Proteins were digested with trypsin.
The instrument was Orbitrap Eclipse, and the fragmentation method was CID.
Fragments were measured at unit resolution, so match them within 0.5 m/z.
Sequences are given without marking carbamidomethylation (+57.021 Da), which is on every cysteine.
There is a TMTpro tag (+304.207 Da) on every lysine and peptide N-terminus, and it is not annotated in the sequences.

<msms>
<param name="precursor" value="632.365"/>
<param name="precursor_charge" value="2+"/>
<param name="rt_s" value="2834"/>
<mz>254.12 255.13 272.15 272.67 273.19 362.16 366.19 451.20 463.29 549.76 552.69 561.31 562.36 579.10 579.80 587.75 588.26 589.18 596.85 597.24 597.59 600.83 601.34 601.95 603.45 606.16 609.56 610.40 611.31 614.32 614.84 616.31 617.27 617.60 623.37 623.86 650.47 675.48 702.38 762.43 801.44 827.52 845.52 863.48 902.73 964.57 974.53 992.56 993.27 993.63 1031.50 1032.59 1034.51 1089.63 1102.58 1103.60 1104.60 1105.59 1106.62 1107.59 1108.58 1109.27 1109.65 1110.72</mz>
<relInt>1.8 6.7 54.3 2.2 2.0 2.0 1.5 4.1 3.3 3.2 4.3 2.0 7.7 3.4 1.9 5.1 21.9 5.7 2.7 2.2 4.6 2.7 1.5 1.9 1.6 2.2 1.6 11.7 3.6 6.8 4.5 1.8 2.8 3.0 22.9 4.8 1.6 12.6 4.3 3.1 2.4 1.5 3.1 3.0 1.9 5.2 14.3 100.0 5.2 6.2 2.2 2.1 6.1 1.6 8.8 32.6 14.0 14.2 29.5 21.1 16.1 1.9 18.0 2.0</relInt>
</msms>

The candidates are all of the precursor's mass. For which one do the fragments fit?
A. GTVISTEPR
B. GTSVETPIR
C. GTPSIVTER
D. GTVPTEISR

It's A: GTVISTEPR.

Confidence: 99%
Fragment annotation:
992.56,b7
272.15,y2
623.37,precursor-H2O++
974.53,b7-H2O
675.48,b4
562.36,b3
255.13,y2-NH3
964.57,a7
702.38,y6
463.29,b2
845.52,b6-H2O
762.43,b5
863.48,b6
801.44,y7
362.16,b1
1089.63,b8